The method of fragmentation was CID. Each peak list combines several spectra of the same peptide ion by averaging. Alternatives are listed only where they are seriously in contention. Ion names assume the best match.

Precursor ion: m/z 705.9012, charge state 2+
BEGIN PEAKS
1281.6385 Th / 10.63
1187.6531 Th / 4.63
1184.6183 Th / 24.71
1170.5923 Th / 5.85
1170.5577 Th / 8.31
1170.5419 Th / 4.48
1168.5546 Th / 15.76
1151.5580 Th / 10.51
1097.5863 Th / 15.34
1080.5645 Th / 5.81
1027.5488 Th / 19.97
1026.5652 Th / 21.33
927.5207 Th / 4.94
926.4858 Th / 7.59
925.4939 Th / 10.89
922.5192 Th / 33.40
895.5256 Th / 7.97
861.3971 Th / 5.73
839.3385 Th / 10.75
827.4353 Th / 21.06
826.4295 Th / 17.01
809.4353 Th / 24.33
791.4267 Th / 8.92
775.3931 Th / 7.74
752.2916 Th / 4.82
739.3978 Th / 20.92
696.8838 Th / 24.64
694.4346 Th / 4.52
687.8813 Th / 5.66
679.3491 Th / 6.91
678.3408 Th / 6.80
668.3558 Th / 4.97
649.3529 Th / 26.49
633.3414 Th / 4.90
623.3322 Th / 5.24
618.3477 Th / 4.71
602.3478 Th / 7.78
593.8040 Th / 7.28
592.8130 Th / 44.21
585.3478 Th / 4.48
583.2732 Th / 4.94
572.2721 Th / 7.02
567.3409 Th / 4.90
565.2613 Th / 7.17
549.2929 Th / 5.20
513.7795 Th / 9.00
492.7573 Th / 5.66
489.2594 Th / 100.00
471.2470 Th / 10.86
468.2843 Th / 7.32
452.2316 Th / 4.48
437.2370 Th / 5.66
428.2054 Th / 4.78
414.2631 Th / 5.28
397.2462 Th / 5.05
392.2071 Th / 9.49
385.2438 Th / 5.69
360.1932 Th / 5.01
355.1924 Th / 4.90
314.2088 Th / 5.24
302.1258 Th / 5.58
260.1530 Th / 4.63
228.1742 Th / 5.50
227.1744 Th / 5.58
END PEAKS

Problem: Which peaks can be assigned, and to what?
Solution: y4 at 392.2071, y5 at 489.2594, y6 at 602.3478, y7 at 739.3978, y8 at 826.4295, y9 at 925.4939, y10 at 1026.5652, y10²⁺ at 513.7795, y11 at 1097.5863, y11²⁺ at 549.2929, y12 at 1184.6183, y12²⁺ at 592.8130, y13²⁺ at 649.3529, b2 at 227.1744, b3 at 314.2088, b4 at 385.2438, b6 at 585.3478, b8 at 809.4353, b9 at 922.5192, y5-H2O at 471.2470, y11-NH3 at 1080.5645, b5-H2O at 468.2843, b6-H2O at 567.3409, b8-H2O at 791.4267, precursor-H2O²⁺ at 696.8838, y9 isotope at 926.4858

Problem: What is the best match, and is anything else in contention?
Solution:
1) ILSATVSHIPGTSK | 0.99

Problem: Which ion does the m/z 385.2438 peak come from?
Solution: The annotation at m/z 385.2438 is b4, which stands for the first 4 residues (ILSA), charge 1+.

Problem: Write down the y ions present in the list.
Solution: y4, y5, y6, y7, y8, y9, y10, y11, y12 and y13.

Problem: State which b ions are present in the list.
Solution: b2, b3, b4, b6, b8 and b9.

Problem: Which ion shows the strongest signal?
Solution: Identity of m/z 489.2594: y5 - the last 5 residues (PGTSK), charge 1+.